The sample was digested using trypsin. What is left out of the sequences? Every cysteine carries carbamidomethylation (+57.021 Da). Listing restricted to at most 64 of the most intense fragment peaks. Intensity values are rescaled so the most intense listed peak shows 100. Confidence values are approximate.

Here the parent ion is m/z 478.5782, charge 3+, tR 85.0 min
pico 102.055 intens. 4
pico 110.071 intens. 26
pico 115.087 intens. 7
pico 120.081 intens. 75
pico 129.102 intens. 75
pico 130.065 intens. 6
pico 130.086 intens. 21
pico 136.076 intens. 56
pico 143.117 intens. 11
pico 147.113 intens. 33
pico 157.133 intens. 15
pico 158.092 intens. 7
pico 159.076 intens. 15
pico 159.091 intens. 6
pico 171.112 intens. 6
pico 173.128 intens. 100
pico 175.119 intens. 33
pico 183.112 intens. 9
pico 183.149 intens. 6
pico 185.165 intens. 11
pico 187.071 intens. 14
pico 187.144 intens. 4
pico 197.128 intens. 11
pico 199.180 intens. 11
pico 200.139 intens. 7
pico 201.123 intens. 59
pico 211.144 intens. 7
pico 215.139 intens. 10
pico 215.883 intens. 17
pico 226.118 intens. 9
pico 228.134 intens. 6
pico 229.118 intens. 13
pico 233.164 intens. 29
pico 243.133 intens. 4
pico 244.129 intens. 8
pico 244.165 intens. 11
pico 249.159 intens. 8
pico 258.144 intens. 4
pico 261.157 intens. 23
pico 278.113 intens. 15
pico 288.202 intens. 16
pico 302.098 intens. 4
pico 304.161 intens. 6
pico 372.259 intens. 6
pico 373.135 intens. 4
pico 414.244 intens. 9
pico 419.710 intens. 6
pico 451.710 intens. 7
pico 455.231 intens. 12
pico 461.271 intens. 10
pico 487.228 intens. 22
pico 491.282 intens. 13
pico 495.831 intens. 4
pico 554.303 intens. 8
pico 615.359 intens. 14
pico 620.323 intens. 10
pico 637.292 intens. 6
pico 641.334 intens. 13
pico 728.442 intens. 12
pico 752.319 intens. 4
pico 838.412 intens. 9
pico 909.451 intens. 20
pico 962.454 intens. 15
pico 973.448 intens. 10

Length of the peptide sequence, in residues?
Its length is 12 residues.

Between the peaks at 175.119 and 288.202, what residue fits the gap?
Observed 113.083, residue mass 113.084, matched to leucine or isoleucine (L/I).

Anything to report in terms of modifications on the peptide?
Yes, modified as follows: oxidation on M7.

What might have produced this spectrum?
SLFLANM[+15.9949]SHEIR
Estimated confidence: almost certain, 98%
Lower-ranked matches: none

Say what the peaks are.
102.055 -> imm E, 110.071 -> imm H, 120.081 -> imm F, 158.092 -> y1-NH3, 173.128 -> a2, 175.119 -> y1, 183.112 -> b2-H2O, 201.123 -> b2, 288.202 -> y2, 419.710 -> y7-CH4SO^2, 451.710 -> y7^2, 455.231 -> y8-CH4SO^2, 461.271 -> b4, 487.228 -> y8^2, 554.303 -> y4, 641.334 -> y5, 838.412 -> y7-CH4SO, 909.451 -> y8-CH4SO, 973.448 -> y8

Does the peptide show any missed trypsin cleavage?
Zero.